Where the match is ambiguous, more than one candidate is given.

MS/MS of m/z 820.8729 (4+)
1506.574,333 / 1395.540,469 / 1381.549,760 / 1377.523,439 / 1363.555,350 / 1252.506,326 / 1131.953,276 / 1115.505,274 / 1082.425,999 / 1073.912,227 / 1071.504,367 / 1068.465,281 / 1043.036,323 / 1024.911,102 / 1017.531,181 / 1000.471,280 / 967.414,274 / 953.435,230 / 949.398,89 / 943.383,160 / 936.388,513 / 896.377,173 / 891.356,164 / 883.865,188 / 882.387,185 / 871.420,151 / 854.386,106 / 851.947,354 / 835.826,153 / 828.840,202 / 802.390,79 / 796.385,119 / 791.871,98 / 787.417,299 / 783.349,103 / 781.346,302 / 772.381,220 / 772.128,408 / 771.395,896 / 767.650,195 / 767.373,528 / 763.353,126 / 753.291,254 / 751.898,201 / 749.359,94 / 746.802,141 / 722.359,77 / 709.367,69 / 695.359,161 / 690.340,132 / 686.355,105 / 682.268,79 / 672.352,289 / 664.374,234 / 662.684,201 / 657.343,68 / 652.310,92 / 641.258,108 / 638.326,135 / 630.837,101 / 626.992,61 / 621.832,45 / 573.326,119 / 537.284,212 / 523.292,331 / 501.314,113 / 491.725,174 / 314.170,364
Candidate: KQTRPFSATKDELAELS[+79.9663]EAES[+79.9663]EGDEKPK
Estimated confidence: very likely
Modified residues: phosphorylation on S17 and phosphorylation on S21
Formula: C132H216N36O57P2
Calculated mass: 3279.4585 Da
Mass error: +1.2 ppm
Explained intensity: 12%
Backbone bonds with an ion: 7 of 27
Source protein: Chromodomain-helicase-DNA-binding protein 9 (CHD9, Q3L8U1)
Measured neutral mass: 3279.462 Da
Order not fixed by the main ion series: K1-K10, L16-S21, E22-K28
Peak labels:
  573.326 b10++
  621.832 b11-H2O++
  630.837 b11++
  686.355 b12-H2O++
  695.359 b12++
  751.898 b13++
  787.417 b14++
  802.390 y7+
  851.947 b15++
  871.420 y8-H3PO4+
  1043.036 b19-H3PO4++

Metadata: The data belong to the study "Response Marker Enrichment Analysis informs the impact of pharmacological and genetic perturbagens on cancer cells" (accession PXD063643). The origin of the sample is Homo sapiens. Sample details: strain: P31/FUJ; material: acute myeloid leukaemia cell line cells; health: acute myeloid leukaemia; extract: phosphopeptide enrichment (TiO2). The digesting enzyme was trypsin. The peptides were measured on Q Exactive.